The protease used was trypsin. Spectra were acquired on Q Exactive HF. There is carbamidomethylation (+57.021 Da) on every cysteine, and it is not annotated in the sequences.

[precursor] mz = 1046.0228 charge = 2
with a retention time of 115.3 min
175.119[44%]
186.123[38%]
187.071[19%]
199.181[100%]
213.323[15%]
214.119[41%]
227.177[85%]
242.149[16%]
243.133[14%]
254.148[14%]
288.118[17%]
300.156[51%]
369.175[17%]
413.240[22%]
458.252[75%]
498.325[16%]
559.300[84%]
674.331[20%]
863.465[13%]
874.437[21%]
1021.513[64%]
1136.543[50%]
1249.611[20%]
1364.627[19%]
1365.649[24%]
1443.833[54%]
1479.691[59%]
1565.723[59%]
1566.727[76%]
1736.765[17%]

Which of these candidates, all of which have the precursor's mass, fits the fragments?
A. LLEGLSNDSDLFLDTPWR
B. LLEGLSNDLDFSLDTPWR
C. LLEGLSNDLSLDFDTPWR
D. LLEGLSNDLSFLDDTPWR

B, LLEGLSNDLDFSLDTPWR.

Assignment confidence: near certain
Matched peaks:
199.181,a2
227.177,b2
559.300,y4
1566.727,y13+i
458.252,y3
1021.513,y8
1565.723,y13
300.156,internal LEG
1136.543,y9
175.119,y1
413.240,b4
874.437,y7
1249.611,y10
674.331,y5
1364.627,y11
187.071,internal EG
243.133,internal LE